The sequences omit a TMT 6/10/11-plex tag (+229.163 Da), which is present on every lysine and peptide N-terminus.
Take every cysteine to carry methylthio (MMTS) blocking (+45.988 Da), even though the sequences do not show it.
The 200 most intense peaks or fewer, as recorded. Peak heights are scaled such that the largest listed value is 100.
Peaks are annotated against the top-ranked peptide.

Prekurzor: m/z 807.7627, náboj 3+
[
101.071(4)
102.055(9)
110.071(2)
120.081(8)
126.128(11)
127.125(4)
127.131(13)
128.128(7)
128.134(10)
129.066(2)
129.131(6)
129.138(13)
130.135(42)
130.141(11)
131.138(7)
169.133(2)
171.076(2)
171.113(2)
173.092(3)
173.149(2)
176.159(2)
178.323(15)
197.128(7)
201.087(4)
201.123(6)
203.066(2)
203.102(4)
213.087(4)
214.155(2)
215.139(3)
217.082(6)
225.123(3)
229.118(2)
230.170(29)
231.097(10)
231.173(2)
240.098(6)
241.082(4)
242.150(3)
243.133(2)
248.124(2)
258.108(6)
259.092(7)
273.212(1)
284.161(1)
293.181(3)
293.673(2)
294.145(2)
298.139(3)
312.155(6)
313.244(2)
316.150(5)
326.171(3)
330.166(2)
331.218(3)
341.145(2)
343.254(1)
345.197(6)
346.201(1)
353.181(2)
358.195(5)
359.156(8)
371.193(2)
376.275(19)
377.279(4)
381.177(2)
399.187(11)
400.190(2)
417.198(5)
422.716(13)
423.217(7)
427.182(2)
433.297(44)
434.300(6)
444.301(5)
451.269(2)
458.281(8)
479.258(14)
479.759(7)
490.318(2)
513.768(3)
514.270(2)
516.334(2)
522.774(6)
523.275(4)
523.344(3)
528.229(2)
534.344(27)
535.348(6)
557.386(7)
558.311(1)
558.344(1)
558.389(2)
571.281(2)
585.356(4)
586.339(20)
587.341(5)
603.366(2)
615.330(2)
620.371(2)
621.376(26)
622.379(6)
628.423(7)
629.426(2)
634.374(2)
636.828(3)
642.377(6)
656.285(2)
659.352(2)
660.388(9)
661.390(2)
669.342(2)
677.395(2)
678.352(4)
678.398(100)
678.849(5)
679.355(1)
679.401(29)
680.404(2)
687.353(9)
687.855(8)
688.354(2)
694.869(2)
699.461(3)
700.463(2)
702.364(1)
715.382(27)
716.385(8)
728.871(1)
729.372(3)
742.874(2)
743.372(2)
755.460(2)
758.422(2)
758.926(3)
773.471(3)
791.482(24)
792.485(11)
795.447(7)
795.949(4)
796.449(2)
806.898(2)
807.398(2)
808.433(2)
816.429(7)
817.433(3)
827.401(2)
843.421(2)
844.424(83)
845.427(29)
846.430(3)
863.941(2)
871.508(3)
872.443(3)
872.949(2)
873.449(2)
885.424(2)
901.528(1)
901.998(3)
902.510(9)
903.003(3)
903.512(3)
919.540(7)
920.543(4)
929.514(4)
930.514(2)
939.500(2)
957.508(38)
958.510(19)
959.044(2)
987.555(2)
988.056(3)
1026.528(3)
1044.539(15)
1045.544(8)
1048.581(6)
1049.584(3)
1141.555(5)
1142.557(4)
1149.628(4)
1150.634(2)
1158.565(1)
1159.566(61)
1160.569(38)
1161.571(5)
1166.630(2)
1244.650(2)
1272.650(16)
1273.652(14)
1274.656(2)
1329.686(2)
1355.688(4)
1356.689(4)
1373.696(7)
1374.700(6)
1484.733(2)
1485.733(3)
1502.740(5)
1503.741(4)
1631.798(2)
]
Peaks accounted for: 376.275 [y1 +K] | 433.297 [y2 +G] | 534.344 [y3 +T] | 621.376 [y4 +S] | 678.398 [y5 +G] | 791.482 [y6 +L] | 919.540 [y7 +Q] | 1048.581 [y8 +E] | 1149.628 [y9 +T] | 345.197 [b1 +N(deam)] | 458.281 [b2 +L] | 586.339 [b3 +Q] | 715.382 [b4 +E] | 844.424 [b5 +E] | 957.508 [b6 +I] | 1044.539 [b7 +S] | 1159.566 [b8 +D] | 1272.650 [b9 +L] | 1373.696 [b10 +T] | 1502.740 [b11 +E] | 516.334 [y3-H2O] | 603.366 [y4-H2O] | 660.388 [y5-H2O] | 773.471 [y6-H2O] | 901.528 [y7-H2O] | 902.510 [y7-NH3] | 451.269 [y7-H2O²⁺] | 827.401 [b5-NH3] | 939.500 [b6-H2O] | 1026.528 [b7-H2O] | 1141.555 [b8-H2O] | 1355.688 [b10-H2O] | 1484.733 [b11-H2O] | 558.344 [a3] | 816.429 [a5] | 929.514 [a6] | 1244.650 [a9] | 171.113 [internal-LG] | 197.128 [internal-LT-H2O] | 201.123 [internal-IS] | 203.066 [internal-SD] | 203.102 [internal-TE-CO] | 213.087 [internal-TE-H2O] | 214.155 [internal-LQ-CO] | 215.139 [internal-LT] | 225.123 [internal-EI-H2O] | 229.118 [internal-DL] | 231.097 [internal-TE] | 240.098 [internal-QE-H2O] | 241.082 [internal-EE-H2O] | 242.150 [internal-LQ] | 243.133 [internal-EI] | 258.108 [internal-QE] | 259.092 [internal-EE] | 298.139 [internal-ISD-H2O] | 312.155 [internal-EIS-H2O] | 316.150 [internal-ISD] | 330.166 [internal-EIS] | 341.145 [internal-TEQ-H2O] | 353.181 [internal-LQE-H2O] | 359.156 [internal-TEQ] | 371.193 [internal-LQE] | 417.198 [internal-SDLT] | 101.071 [imm Q] | 102.055 [imm E] | 230.170 [whole tag] | 126.128 [tag reporter] | 127.125 [tag reporter] | 127.131 [tag reporter] | 128.128 [tag reporter] | 128.134 [tag reporter] | 129.131 [tag reporter] | 129.138 [tag reporter] | 130.135 [tag reporter] | 130.141 [tag reporter] | 131.138 [tag reporter] | 231.173 [whole tag iso1] | 346.201 [b1 iso1] | 377.279 [y1 iso1] | 434.300 [y2 iso1] | 535.348 [y3 iso1] | 587.341 [b3 iso1] | 622.379 [y4 iso1] | 661.390 [y5-H2O iso1] | 679.401 [y5 iso1] | 680.404 [y5 iso2] | 716.385 [b4 iso1] | 792.485 [y6 iso1] | 817.433 [a5 iso1] | 845.427 [b5 iso1] | 846.430 [b5 iso2] | 903.512 [y7-NH3 iso1] | 920.543 [y7 iso1] | 930.514 [a6 iso1] | 958.510 [b6 iso1] | 1045.544 [b7 iso1] | 1049.584 [y8 iso1] | 1142.557 [b8-H2O iso1] | 1150.634 [y9 iso1] | 1160.569 [b8 iso1] | 1161.571 [b8 iso2] | 1273.652 [b9 iso1] | 1274.656 [b9 iso2] | 1356.689 [b10-H2O iso1] | 1374.700 [b10 iso1] | 1485.733 [b11-H2O iso1] | 1503.741 [b11 iso1]
Putative peptide: N(deam)LQEEISDLTEQLGSTGK (99%)
PTMs: deamidation on N1 | Molecular formula: C97[13C]8H175N23[15N]2O39 | Monoisotopic mass: 2420.2688 Da | Explained intensity: 79% | Backbone bonds with an ion: 17 of 17 | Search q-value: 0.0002 | Protein's organism: Mus musculus | Observed mass: 2420.266 Da

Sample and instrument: The sample derives from Mus musculus. Experimental condition: strain: C57BL/6J; material: quadriceps muscle; extract: TiO2 phosphopeptide enrichment (acetyl-lysine flow-through); sex: female; mixed groups: young, aged, aged + Corylin, pooled reference. Proteins were cut into peptides with trypsin. The mass spectrometer used for acquisition was Orbitrap Fusion Lumos.